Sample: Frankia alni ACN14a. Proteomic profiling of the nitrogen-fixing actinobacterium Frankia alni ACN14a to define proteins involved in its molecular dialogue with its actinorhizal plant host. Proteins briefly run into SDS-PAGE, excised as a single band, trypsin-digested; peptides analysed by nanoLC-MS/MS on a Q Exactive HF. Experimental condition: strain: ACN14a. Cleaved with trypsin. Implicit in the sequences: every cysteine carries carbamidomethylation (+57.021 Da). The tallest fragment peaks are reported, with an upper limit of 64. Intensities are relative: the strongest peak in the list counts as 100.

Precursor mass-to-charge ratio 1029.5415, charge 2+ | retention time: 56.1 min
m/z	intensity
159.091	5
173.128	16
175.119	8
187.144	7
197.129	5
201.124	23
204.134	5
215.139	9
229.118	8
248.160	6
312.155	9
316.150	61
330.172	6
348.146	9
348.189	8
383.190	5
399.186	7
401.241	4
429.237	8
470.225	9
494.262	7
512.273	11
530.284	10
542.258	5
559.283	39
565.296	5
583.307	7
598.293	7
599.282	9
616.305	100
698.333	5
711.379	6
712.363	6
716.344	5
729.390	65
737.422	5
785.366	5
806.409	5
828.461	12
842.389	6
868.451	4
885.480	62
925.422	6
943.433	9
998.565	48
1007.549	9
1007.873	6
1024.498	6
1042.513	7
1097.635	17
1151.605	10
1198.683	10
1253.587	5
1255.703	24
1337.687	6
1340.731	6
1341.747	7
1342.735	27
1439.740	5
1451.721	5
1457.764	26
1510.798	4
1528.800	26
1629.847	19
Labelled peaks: 204.134 (y2+), 348.189 (y4+), 559.283 (y6+), 616.305 (y7+), 729.390 (y8+), 828.461 (y9+), 885.480 (y10+), 998.565 (y11+), 1097.635 (y12+), 1198.683 (y13+), 1255.703 (y14+), 1342.735 (y15+), 1457.764 (y16+), 1528.800 (y17+), 1629.847 (y18+), 201.124 (b2+), 316.150 (b3+), 429.237 (b4+), 530.284 (b5+), 716.344 (b7+), 542.258 (y6-NH3+), 598.293 (y7-H2O+), 599.282 (y7-NH3+), 711.379 (y8-H2O+), 712.363 (y8-NH3+), 868.451 (y10-NH3+), 1439.740 (y16-H2O+), 1510.798 (y17-H2O+), 512.273 (b5-H2O+), 583.307 (b6-H2O+), 698.333 (b7-H2O+), 785.366 (b8-H2O+), 842.389 (b9-H2O+), 943.433 (b10-H2O+), 1042.513 (b11-H2O+), 173.128 (a2+), 401.241 (a4+), 187.144 (internal LT-CO), 197.129 (internal LT-H2O), 215.139 (internal LT), 229.118 (internal LD)
Candidate: SLDLTADSGTVLGVLGPNGSGK (secure)
Error: +2.1 ppm | Matched intensity: 83% | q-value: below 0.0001 | Source protein: ABC transport protein, ATP-binding component (FRAAL3531, Q0RJY6) | Position in protein: 37-58